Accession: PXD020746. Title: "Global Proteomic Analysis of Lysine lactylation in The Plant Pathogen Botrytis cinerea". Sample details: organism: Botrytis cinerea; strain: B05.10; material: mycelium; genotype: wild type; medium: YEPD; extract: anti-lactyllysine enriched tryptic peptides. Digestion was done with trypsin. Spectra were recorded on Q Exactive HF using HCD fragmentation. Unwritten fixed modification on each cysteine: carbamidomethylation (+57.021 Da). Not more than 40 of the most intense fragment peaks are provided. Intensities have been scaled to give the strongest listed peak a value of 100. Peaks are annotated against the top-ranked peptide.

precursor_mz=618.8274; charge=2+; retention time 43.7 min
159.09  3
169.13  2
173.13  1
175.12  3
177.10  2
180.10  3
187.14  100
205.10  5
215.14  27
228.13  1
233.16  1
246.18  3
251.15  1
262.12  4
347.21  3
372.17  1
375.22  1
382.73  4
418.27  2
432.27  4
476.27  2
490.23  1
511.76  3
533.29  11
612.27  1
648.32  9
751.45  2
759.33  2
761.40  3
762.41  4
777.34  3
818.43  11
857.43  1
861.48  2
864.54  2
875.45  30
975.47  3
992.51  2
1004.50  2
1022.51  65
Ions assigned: {"246.18": "y2", "375.22": "y3", "476.27": "y4", "533.29": "y5", "648.32": "y6", "761.40": "y7", "818.43": "y8", "875.45": "y9", "1022.51": "y10", "511.76": "y10^2+", "215.14": "b2", "857.43": "y9-H2O", "1004.50": "y10-H2O", "187.14": "a2", "177.10": "int(FG-CO)", "205.10": "int(FG)", "228.13": "int(GGL)", "262.12": "int(FGG)"}
Best match: TIFGGLDGTEVK (99%)
Mods: none
Molecular formula: C55H89N13O19
Matched intensity: 85%
Bonds covered: 9 of 11
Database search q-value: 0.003
Neutral mass: 1235.640 Da
Residues whose order the peaks leave open: T1-I2, V11-K12